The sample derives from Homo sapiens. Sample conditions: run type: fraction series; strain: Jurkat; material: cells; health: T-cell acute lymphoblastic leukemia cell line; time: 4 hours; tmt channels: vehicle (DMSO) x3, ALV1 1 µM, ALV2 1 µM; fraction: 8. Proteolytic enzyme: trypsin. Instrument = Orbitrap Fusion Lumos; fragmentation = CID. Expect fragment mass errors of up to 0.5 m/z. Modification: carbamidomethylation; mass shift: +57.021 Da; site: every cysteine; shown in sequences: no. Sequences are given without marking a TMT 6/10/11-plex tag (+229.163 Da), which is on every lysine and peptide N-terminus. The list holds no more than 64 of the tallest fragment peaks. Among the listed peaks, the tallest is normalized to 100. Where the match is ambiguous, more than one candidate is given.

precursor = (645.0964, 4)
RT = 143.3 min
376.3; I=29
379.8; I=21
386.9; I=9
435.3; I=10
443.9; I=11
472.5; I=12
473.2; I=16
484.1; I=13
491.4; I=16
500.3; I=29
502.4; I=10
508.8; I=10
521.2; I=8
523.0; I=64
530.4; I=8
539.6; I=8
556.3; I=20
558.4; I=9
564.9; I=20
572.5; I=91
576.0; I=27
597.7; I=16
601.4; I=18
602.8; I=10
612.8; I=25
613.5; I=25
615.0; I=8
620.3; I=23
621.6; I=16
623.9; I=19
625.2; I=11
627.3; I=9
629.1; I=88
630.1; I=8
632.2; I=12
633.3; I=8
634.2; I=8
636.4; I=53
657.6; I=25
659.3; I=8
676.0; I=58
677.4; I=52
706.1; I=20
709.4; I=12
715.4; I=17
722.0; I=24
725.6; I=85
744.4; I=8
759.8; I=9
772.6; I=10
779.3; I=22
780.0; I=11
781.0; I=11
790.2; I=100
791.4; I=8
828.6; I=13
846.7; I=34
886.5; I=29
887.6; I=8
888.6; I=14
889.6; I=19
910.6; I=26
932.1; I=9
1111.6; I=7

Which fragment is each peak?
y3 +FIR	435.3
y4 +H	572.5
y5 +S	659.3
y12++	676.0
y13++ +V	725.6
y14++ +E	790.2
y15++ +L	846.7
y17++ +GN	932.1
b3 +ELE	601.4
b4 +N	715.4
b5 +G	772.6
b6 +N	886.5
b15++	910.6
b8-NH3	1111.6
y15+++ or b8++	564.9
b6 isotope	887.6

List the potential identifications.
ELENGNLEVGVHIADVSHFIR
Probability correct: 99%
Close rivals: n/a

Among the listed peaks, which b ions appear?
b3, b4, b5, b6 and b15.

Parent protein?
Exosome complex exonuclease RRP44 (DIS3, Q9Y2L1), residues 494 to 514.